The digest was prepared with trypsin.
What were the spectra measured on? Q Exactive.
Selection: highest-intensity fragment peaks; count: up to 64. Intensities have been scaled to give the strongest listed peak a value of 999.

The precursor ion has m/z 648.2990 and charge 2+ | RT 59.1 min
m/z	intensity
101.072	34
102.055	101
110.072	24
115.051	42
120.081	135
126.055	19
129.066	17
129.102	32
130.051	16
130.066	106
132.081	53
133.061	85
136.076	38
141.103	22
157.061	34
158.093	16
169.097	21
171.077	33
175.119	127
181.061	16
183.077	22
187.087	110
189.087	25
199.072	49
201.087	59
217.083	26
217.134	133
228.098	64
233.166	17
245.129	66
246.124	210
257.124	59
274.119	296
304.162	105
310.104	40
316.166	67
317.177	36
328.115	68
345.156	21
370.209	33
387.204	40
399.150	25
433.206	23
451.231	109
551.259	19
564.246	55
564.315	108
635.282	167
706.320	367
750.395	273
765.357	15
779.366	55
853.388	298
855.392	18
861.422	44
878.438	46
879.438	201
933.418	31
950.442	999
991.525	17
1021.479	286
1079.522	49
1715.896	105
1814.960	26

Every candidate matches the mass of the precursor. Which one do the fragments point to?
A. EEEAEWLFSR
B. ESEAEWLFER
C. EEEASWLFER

B = ESEAEWLFER. Matches among the b and y ions: 1 for A, 8 for B and 5 for C.

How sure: 0.99
Explained peaks: 175.12 = y1 | 304.16 = y2 | 451.23 = y3 | 564.32 = y4 | 750.40 = y5 | 879.44 = y6 | 1079.52 = y8 | 217.08 = b2 | 158.09 = y1-NH3 | 861.42 = y6-H2O | 199.07 = b2-H2O | 328.12 = b3-H2O | 399.15 = b4-H2O | 102.06 = a1 | 189.09 = a2 | 120.08 = immonium F
Likely co-fragmented peptide: SWAPFAAMEER, charge 2, m/z 647.80; its peaks: 274.12 = b2 | 345.16 = b3 | 433.21 = y3 | 564.25 = y4 | 635.28 = y5 | 706.32 = y6 | 853.39 = y7 | 950.44 = y8 | 1021.48 = y9